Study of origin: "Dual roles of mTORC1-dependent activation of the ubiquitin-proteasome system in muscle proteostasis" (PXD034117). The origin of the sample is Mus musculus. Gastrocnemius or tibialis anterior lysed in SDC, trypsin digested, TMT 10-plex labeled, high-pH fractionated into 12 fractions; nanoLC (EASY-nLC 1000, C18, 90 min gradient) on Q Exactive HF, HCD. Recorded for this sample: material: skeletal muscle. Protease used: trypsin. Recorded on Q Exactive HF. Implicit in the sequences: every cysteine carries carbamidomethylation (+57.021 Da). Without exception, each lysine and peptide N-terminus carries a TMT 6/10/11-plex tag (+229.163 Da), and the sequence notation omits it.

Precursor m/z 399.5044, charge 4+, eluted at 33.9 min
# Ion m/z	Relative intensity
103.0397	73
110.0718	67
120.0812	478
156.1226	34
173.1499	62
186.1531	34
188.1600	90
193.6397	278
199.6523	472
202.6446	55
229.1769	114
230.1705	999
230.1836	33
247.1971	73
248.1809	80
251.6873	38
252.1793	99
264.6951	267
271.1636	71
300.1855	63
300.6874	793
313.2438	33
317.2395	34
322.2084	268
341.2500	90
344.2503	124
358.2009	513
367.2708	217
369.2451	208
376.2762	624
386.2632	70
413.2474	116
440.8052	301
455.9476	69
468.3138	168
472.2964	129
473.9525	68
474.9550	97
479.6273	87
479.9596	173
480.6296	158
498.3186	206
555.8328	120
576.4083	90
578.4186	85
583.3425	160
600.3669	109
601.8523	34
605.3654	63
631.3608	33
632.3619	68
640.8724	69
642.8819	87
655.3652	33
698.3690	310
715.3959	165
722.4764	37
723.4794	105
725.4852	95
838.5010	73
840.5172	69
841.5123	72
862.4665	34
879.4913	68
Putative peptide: RVDDFKK
Confidence in the match: almost certain, 99%
Other contenders: none
Modifications: only the fixed ones
Formula: C64[13C]12H126N15[15N]3O18
Mass error: +4.6 ppm
Matched intensity: 56%
From protein: Caveolae-associated protein 1 (Cavin1, O54724)
Protein's organism: Mus musculus
Precursor neutral mass: 1593.988 Da
Order not shown by the fragments: none
Fragment ions: [(120.0812, "immonium F"), (193.6397, "b1^2"), (230.1705, "intact tag"), (300.6874, "b3^2"), (358.2009, "b4^2"), (367.2708, "y2^2"), (376.2762, "y1"), (440.8052, "y3^2"), (468.3138, "b2-NH3"), (498.3186, "y4^2"), (555.8328, "y5^2"), (583.3425, "b3-NH3"), (600.3669, "b3"), (601.8523, "b6-NH3^2"), (605.3654, "y6^2"), (698.3690, "b4-NH3"), (715.3959, "b4"), (862.4665, "b5")]